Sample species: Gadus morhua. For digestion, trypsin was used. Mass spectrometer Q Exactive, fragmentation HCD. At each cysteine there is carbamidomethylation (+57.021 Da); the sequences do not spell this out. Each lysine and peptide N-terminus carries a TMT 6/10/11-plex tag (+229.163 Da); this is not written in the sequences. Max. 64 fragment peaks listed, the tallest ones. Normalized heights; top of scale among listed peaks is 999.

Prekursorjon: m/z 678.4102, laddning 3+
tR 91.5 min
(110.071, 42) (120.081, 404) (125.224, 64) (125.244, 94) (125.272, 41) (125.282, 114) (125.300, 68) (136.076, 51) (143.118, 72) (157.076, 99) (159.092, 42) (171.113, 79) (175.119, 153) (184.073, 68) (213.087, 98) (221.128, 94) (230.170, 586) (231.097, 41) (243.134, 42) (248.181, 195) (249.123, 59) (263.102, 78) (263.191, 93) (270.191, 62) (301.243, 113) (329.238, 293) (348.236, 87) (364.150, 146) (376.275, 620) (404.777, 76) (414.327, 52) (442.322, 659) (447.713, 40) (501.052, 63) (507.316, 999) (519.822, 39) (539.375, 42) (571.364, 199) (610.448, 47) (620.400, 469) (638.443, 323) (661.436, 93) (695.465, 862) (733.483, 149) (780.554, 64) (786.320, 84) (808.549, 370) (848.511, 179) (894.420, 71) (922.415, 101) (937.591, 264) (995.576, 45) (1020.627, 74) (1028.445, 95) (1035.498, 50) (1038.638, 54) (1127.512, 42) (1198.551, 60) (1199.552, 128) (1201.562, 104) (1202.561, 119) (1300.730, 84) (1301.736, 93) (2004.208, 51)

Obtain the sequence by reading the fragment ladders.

The precursor has m/z 678.4102 and charge 3+, which gives a neutral mass of 2032.209 Da.

y series (read from the C-terminus; start 19.018, water plus a proton):
y1 376.275: +357.257 = K(+229.16)
y2 507.316: +131.041 = M
y3 620.400: +113.084 = L/I
y4 733.483: +113.083 = L/I
y5 848.511: +115.028 = D
y6 995.576: +147.065 = F
Subtracting the last y ion from MH+: 1037.64 = an open gap

b ions in order from the N-terminus, measured from a proton (1.007):
b1 329.238: +328.231 = V with the terminal +229.16
b2 442.322: +113.084 = L/I
b3 539.375: +97.053 = P
b4 638.443: +99.068 = V
b5 695.465: +57.022 = G
b6 808.549: +113.084 = L/I
b7 937.591: +129.042 = E
b8 1038.638: +101.047 = T
b10 1300.730: +262.092 = a gap consistent with D + F, or M + M

The peptide comes out as VIPVGLETFDLLMK, calculated mass 2032.205 Da. Caveat: nothing in these steps tells L from I.

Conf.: almost certain, 99%
Ion assignments: 507.32 (y2), 695.47 (b5), 442.32 (b2), 376.28 (y1), 230.17 (tag ion), 620.40 (y3), 120.08 (imm. F), 808.55 (b6), 638.44 (b4), 329.24 (b1), 937.59 (b7), 848.51 (y5), 733.48 (y4), 364.15 (int(TFD)), 301.24 (a1), 213.09 (int(ET-18)), 221.13 (int(TF-28)), 1301.74 (b10 M+1), 1300.73 (b10), 171.11 (int(GL)), 263.10 (int(FD)), 1020.63 (b8-18), 143.12 (int(GL-28)), 780.55 (a6), 249.12 (int(TF)), 1038.64 (b8), 414.33 (a2), 610.45 (a4), 995.58 (y6), 539.38 (b3), 243.13 (int(LE)), 231.10 (int(ET))